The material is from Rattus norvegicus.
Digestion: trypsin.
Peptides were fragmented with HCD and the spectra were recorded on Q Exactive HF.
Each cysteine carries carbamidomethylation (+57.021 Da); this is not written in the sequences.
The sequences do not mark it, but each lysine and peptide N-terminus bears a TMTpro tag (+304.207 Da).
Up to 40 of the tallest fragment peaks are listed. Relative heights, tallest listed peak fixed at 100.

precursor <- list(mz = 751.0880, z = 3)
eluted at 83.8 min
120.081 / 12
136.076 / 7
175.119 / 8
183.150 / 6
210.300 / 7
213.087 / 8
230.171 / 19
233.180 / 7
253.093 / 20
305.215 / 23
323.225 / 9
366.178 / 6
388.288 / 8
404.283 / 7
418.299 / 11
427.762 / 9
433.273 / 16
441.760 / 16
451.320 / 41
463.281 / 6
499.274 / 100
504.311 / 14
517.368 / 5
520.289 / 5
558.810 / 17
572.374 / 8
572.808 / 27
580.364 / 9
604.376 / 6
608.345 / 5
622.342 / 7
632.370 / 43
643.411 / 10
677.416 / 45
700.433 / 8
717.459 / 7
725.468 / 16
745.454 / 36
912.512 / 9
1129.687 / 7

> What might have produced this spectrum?
QAQLHDFVMSLPEK, probability 99%

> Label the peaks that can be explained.
451.320	y1
580.364	y2
677.416	y3
433.273	b1
504.311	b2
632.370	b3
745.454	b4
441.760	b5++
499.274	b6++
572.808	b7++
622.342	b8++
604.376	a3
717.459	a4
253.093	internal HD
366.178	internal LHD
120.081	immonium F
305.215	cleaved tag

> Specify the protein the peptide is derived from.
Bile salt export pump (Abcb11, O70127), residues 1194 to 1207.